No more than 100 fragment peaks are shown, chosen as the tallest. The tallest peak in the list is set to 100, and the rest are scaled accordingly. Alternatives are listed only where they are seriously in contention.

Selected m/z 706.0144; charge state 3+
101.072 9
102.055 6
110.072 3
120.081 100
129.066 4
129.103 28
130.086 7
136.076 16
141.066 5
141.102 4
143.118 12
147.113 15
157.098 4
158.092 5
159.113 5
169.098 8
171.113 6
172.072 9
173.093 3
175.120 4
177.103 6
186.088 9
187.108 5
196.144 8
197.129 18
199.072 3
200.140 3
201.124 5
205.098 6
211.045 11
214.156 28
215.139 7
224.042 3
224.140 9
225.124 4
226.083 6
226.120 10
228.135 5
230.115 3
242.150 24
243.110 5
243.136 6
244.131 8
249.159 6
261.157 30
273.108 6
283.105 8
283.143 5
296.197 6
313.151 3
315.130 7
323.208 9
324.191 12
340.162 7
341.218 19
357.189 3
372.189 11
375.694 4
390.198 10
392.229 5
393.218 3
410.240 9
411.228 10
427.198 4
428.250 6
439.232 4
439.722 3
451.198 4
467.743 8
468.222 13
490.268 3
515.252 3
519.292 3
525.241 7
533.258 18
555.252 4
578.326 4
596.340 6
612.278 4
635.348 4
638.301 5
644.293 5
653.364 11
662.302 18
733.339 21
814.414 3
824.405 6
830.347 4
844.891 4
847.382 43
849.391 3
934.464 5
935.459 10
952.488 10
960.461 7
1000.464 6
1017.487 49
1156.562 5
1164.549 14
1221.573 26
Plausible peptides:
  QLVSPAGNQGFGLNAEE(me)ENK 0.90
Modified residues: methylation on E17 | Formula: C90H142N26O33 | Monoisotopic mass: 2115.0233 Da | Precursor error: -0.9 ppm | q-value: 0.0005 | Neutral mass: 2115.021 Da
Fragment matches:
- 101.07: a(1)
- 102.06: immonium E
- 120.08: immonium F
- 129.07: int(AG)
- 129.10: y(1)-H2O
- 130.09: y(1)-NH3
- 141.10: int(PA-CO)
- 143.12: int(GL-CO)
- 147.11: y(1)
- 158.09: int(QG-CO)
- 159.11: int(VS-CO)
- 169.10: int(PA)
- 171.11: int(GL)
- 172.07: int(GN)
- 177.10: int(GF-CO)
- 186.09: int(QG)
- 187.11: int(VS)
- 200.14: int(LN-CO)
- 205.10: int(GF)
- 214.16: a(2)
- 224.14: b(2)-H2O
- 225.12: b(2)-NH3
- 226.12: int(PAG)
- 228.14: int(LN)
- 242.15: b(2)
- 243.11: int(NQ)
- 244.13: y(2)-NH3
- 261.16: y(2)
- 273.11: int(EE(me))
- 313.15: int(SPAG)
- 315.13: int(NAE)
- 323.21: b(3)-H2O
- 324.19: b(3)-NH3
- 340.16: int(PAGN)
- 341.22: b(3)
- 372.19: y(3)-H2O
- 390.20: y(3)
- 410.24: b(4)-H2O
- 411.23: b(4)-NH3
- 428.25: b(4)
- 468.22: int(PAGNQ)
- 515.25: y(4)-H2O
- 525.24: int(PAGNQG)
- 533.26: y(4)
- 578.33: b(6)-H2O
- 596.34: b(6)
- 635.35: b(7)-H2O
- 644.29: y(5)-H2O
- 653.36: b(7)
- 662.30: y(5)
- 733.34: y(6)
- 830.35: y(7)-NH3
- 844.89: y(16)++
- 847.38: y(7)
- 934.46: b(10)-H2O
- 935.46: b(10)-NH3
- 952.49: b(10)
- 960.46: y(8)
- 1000.46: y(9)-NH3
- 1017.49: y(9)
- 1156.56: b(12)
- 1164.55: y(10)
- 1221.57: y(11)

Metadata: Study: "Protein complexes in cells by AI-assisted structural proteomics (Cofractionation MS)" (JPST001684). Sample origin: Bacillus subtilis subsp. subtilis str. 168. Sample details: strain: 168. The proteins underwent trypsin digestion. Acquisition instrument: Q Exactive.